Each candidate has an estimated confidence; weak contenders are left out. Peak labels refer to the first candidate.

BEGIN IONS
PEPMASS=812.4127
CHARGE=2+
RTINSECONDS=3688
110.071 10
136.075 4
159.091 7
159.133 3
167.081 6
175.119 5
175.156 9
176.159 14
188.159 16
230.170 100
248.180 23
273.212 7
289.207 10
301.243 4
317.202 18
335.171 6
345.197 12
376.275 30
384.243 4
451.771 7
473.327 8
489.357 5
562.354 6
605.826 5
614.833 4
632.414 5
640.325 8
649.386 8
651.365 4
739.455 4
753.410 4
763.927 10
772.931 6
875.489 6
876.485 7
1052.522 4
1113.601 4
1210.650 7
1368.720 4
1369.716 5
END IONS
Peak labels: 376.275 -> y1 +K[TMT6plex]; 562.354 -> y2 +W; 649.386 -> y3 +S; 875.489 -> y5 +PE; 317.202 -> b1 +[TMT6plex]-S; 651.365 -> b5-H3PO4; 289.207 -> a1; 159.091 -> Imm-W; 230.170 -> cleaved tag
Sequence: [TMT6plex]-SPPAS[Phospho]PESWK[TMT6plex]
Match confidence: 0.99
Elemental formula: C65[13C]8H113N14[15N]2O23P
Monoisotopic mass: 1622.8111 Da
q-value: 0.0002
Measured neutral mass: 1622.811 Da
Residues whose order the peaks leave open: P2-S5, P6-E7

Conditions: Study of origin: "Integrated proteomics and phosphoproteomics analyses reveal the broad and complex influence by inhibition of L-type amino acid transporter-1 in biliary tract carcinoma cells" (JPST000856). The sample was taken from Homo sapiens. Recorded for this sample: strain: KKU-100; material: biliary tract cancer cells; extract: IMAC phosphopeptide enrichment. enzyme=trypsin. Data acquired on Q Exactive.